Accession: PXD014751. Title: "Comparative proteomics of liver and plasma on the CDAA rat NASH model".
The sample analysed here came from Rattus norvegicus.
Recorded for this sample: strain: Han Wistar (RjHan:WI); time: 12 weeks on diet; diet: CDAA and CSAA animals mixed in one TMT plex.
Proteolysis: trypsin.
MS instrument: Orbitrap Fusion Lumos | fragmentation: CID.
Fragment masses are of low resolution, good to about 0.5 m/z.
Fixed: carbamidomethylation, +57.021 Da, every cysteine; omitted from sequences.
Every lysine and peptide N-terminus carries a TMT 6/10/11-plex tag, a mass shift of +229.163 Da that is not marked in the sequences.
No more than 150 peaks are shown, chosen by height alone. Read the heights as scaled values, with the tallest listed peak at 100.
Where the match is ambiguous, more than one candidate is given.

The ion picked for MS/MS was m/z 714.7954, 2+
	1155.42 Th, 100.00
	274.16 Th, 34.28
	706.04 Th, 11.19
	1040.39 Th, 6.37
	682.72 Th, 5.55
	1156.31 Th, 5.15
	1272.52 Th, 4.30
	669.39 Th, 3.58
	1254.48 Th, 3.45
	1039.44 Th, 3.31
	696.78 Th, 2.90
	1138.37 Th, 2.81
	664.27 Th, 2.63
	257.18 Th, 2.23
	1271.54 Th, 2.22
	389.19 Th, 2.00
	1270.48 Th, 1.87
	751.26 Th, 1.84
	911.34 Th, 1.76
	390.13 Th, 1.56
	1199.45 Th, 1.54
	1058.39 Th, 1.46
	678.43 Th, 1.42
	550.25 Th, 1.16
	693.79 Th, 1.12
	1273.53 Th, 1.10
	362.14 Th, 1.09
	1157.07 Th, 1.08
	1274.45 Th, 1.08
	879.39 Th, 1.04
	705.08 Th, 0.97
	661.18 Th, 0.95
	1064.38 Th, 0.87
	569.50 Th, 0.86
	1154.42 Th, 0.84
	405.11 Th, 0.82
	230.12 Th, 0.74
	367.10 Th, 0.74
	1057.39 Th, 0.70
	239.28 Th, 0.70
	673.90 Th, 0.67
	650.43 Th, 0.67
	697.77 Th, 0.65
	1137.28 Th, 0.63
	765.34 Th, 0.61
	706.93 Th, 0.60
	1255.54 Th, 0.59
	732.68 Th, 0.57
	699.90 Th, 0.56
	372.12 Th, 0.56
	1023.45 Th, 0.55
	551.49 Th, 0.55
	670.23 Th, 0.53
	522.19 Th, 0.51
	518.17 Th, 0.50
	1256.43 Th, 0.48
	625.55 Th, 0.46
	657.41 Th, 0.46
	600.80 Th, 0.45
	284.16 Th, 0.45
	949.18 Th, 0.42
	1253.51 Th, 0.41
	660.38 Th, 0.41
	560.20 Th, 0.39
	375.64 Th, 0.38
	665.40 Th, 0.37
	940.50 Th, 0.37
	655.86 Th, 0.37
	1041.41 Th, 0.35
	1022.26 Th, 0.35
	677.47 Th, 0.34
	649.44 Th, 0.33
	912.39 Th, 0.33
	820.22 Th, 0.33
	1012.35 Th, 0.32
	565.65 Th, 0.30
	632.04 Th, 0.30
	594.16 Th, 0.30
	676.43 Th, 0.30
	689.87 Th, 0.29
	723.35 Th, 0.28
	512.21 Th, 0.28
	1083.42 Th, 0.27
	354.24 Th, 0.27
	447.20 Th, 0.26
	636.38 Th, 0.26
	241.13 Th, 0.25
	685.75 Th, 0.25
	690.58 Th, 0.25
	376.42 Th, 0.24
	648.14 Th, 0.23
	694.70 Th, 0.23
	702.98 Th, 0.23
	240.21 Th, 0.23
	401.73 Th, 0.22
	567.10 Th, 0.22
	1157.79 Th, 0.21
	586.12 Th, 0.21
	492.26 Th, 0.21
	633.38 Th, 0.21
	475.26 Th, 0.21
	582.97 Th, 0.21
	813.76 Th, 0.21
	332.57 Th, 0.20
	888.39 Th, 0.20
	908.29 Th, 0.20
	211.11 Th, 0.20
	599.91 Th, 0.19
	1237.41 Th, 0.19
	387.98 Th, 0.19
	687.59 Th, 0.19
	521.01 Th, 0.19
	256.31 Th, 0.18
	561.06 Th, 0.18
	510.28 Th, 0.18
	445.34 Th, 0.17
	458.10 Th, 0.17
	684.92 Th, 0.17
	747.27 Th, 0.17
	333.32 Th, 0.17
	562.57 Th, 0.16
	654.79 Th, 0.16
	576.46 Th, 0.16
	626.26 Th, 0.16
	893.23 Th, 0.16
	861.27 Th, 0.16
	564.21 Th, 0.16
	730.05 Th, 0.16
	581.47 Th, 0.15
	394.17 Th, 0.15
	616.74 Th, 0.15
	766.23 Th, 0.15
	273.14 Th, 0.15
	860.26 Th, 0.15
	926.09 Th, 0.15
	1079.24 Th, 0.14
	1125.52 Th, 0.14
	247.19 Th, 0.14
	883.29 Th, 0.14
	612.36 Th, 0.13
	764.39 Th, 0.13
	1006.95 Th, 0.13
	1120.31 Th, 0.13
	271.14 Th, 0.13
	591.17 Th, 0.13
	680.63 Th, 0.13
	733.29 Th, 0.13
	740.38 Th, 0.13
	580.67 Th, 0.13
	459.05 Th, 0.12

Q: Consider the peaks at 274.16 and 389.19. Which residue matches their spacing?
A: Spacing 115.03 -> aspartate (D), residue mass 115.03.

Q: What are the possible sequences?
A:
  CCNSCEDVR - 0.99

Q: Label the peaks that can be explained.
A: y2-NH3 257.18, y2 274.16, y3 389.19, b3 664.27, b3 M+1 665.40, precursor-H2O(2+) 706.04, y8 1039.44, b6 1040.39, b6 M+1 1041.41, b7-NH3 1138.37, b7 1155.42, b7 M+1 1156.31, b8 1254.48, b8 M+1 1255.54